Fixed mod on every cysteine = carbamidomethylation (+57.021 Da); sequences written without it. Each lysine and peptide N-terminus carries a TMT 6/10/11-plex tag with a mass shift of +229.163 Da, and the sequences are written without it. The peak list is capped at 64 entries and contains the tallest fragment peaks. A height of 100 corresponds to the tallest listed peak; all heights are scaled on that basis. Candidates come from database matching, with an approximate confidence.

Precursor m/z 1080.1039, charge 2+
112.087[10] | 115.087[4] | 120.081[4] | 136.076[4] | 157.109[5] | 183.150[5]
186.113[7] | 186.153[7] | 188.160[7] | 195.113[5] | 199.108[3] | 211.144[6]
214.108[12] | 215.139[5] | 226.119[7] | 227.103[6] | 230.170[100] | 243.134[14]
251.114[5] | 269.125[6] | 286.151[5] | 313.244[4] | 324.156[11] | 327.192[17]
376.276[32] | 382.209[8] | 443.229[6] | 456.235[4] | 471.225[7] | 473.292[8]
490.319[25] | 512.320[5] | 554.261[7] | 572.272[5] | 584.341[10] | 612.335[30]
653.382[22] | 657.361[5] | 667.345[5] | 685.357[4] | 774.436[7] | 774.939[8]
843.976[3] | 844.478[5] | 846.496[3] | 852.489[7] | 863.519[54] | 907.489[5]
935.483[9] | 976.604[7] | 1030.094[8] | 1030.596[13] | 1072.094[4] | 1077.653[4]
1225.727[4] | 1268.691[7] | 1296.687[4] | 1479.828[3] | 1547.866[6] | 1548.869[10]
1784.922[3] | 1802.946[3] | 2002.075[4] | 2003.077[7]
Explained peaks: -
Interpretation: no reliable match

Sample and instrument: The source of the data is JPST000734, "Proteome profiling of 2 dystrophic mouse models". Sample: Mus musculus. The sample: strain: C57BL/6 background; material: tibialis anterior muscle; health: mixed: healthy and Duchenne muscular dystrophy models; multiplexed genotypes: wild type, mdx, mdx52 (3 mice each); fraction: IEF fraction 32. Digestion: trypsin. The spectra come from Q Exactive, and fragmentation was by HCD.